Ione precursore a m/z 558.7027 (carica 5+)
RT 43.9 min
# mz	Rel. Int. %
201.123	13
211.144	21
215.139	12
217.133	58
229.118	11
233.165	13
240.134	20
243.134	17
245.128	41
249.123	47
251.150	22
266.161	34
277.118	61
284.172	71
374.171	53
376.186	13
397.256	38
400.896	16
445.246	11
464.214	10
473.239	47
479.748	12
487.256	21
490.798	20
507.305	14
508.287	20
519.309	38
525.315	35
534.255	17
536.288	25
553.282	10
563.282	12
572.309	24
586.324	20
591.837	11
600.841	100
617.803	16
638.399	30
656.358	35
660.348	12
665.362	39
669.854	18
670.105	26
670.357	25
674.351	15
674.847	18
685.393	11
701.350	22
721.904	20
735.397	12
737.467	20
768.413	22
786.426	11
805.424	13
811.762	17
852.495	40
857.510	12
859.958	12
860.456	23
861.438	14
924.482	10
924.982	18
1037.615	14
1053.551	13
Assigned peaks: {"int(EV-CO)": 201.123, "b2": 211.144, "int(EL-CO)": 215.139, "int(PF-CO)": 217.133, "int(EV)": 229.118, "int(EL)": 243.134, "int(PF)": 245.128, "int(FE-CO)": 249.123, "int(IH)": 251.150, "y2-H2O": 266.161, "int(FE)": 277.118, "y2": 284.172, "int(PFE)": 374.171, "int(FEV)": 376.186, "y3": 397.256, "y10³⁺": 400.896, "int(YGKD)": 464.214, "int(PFEV)": 473.239, "b4": 487.256, "y8²⁺": 490.798, "y4-H2O": 507.305, "y4-NH3": 508.287, "y9²⁺": 519.309, "y4": 525.315, "int(EKEF)": 534.255, "b9²⁺": 536.288, "int(PFEVV)": 572.309, "b5": 586.324, "y10-H2O²⁺": 591.837, "y10²⁺": 600.841, "y5": 638.399, "y11-H2O²⁺": 656.358, "y11²⁺": 665.362, "b11²⁺": 674.351, "b11²⁺ isotope": 674.847, "b6": 685.393, "int(PFEVVE)": 701.350, "y12²⁺": 721.904, "y18³⁺": 735.397, "y6": 737.467, "y19³⁺": 768.413, "y13²⁺": 786.426, "y7": 852.495, "y14²⁺": 859.958, "y21³⁺": 860.456, "y15²⁺": 924.482, "y15²⁺ isotope": 924.982, "y9": 1037.615}
ID: LPFEVVEKEFELEYGKDVLQIHK (almost certain, 99%)
Modified residues: none
Intensity explained: 84%
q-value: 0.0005
Protein match: Adenine phosphoribosyltransferase (apt, B5Y8Y0)

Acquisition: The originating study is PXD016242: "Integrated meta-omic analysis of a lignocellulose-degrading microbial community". Sample conditions: organism: SEM1b microbial consortium (Ruminiclostridium thermocellum, Coprothermobacter proteolyticus, Methanothermobacter thermautotrophicus and others); material: cells from culture; medium: spruce cellulose medium; time: 13 h. Protease for the digest: trypsin. Tandem mass spectra were obtained on Q Exactive by means of HCD fragmentation.